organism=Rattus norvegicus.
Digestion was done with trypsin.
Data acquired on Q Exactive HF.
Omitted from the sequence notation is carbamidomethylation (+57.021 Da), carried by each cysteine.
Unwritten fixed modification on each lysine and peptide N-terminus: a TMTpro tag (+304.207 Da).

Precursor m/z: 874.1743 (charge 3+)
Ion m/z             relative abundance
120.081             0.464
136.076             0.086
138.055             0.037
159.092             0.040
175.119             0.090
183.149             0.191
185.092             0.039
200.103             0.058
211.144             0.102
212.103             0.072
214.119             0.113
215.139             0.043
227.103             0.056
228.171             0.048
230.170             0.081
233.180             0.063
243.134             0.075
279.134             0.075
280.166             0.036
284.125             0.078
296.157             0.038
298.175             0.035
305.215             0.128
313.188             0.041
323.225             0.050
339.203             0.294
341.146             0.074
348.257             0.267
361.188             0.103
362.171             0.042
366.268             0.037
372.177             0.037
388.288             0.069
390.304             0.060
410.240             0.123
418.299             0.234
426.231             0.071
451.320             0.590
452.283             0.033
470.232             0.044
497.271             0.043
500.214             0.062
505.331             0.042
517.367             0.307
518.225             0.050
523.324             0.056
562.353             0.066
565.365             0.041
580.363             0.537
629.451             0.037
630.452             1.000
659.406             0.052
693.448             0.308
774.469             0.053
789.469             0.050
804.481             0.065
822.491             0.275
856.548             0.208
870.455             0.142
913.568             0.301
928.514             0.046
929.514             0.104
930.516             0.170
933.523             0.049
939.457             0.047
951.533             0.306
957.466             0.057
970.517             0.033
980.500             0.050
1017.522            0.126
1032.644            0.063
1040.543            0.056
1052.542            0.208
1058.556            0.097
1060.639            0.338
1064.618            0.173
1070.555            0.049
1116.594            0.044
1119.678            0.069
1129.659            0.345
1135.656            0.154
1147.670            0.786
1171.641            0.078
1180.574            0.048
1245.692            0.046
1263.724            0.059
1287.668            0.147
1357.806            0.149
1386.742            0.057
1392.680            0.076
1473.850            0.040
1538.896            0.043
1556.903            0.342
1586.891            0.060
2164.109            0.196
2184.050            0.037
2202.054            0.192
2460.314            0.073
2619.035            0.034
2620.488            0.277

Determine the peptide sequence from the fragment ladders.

The precursor is at m/z 874.1743, its charge is 3+, and its neutral mass is 2619.501 Da.

y ladder, starting at 19.018 for water plus a proton, read from the C-terminus:
y1 451.320: +432.302 = K(+304.21)
y2 580.363: +129.043 = E
y3 693.448: +113.085 = L/I
y4 822.491: +129.043 = E
y5 951.533: +129.042 = E
y6 1064.618: +113.085 = L/I
y7 1135.656: +71.038 = A
y8 1263.724: +128.068 = Q
y10 1473.850: +210.126 = perhaps L/I + P (order unknown)
Spacing between the final y ion and MH+: 1146.66 = an unassigned stretch

b ions in order from the N-terminus, measured from a proton (1.007):
b1 418.299: +417.292 = L/I with the terminal +304.21
b2 517.367: +99.068 = V
b3 630.452: +113.085 = L/I
b5 856.548: +226.096 = perhaps E + P (order unknown)
b6 913.568: +57.020 = G
b7 1060.639: +147.071 = F
b8 1147.670: +87.031 = S
b10 1357.806: +210.136 = perhaps L/I + P (order unknown)
b12 1556.903: +199.097 = perhaps A + Q (order unknown)

Putting the steps together: LVL<226.096>GFS<210.136>QALEELEK. This is not a full sequence. Any L could be I.

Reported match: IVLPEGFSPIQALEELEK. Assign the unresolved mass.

226.096 = PE (calculated 226.095)
210.136 = PI (calculated 210.137)
Calculated mass 2619.502 Da; observed 2619.501 Da.

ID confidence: firm
Fragment ions:
b3	630.45
b8	1147.67
y1	451.32
y2	580.36
imm F	120.08
b8-H2O	1129.66
b12	1556.90
b7	1060.64
y3	693.45
b2	517.37
y5	951.53
b6	913.57
PIQ internal	339.20
y4	822.49
b1	418.30
b5	856.55
LP-CO internal	183.15
y6	1064.62
y7	1135.66
b10	1357.81
cleaved tag	305.22
PIQA internal	410.24
LP internal	211.14
PEG internal	284.13
LE internal	243.13
a8	1119.68
y2-H2O	562.35
y4-H2O	804.48
a7	1032.64
a1	390.30
y8	1263.72
QA internal	200.10
PE internal	227.10
PIQAL internal	523.32
PEGFS internal	518.23
y5-H2O	933.52
y8-H2O	1245.69
b12-H2O	1538.90
LE-CO internal	215.14
IQA internal	313.19
y10	1473.85
SP internal	185.09
LEE internal	372.18
SPI-H2O internal	280.17
SPI internal	298.18